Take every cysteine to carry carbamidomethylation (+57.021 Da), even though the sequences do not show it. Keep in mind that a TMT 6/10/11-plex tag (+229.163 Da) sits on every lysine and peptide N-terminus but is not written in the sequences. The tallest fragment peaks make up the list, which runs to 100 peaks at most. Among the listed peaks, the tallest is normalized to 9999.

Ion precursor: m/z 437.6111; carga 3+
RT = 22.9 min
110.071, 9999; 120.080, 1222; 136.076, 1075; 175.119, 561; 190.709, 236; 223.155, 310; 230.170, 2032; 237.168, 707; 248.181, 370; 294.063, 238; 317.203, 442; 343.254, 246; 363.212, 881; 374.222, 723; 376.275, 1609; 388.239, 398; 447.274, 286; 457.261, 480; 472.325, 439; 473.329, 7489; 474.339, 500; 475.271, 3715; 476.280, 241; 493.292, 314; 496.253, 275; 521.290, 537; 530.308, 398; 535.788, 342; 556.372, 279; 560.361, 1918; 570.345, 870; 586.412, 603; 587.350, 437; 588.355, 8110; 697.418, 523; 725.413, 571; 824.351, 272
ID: SASLHLPK
Confidence: confident, 99%
Modifications: only the fixed ones
Formula: C54[13C]8H105N13[15N]2O15
Theoretical neutral mass: 1309.8124 Da
Precursor mass error: -0.7 ppm
Matched intensity: 82%
Cleavages seen: 7 of 7
Observed mass: 1309.811 Da
Fragment ions: 110.071 [immonium H], 230.170 [whole tag], 237.168 [y2 2+], 317.203 [b1], 363.212 [b5 2+], 376.275 [y1], 388.239 [b2], 447.274 [a3], 457.261 [b3-H2O], 473.329 [y2], 475.271 [b3], 560.361 [a4], 570.345 [b4-H2O], 586.412 [y3], 588.355 [b4], 697.418 [a5], 725.413 [b5]

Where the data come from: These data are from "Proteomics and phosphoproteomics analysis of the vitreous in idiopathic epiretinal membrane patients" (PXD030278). Taxon: Homo sapiens. Experimental condition: material: vitreous humor. The protease here was trypsin. MS/MS on Orbitrap Exploris 480, fragmentation by HCD.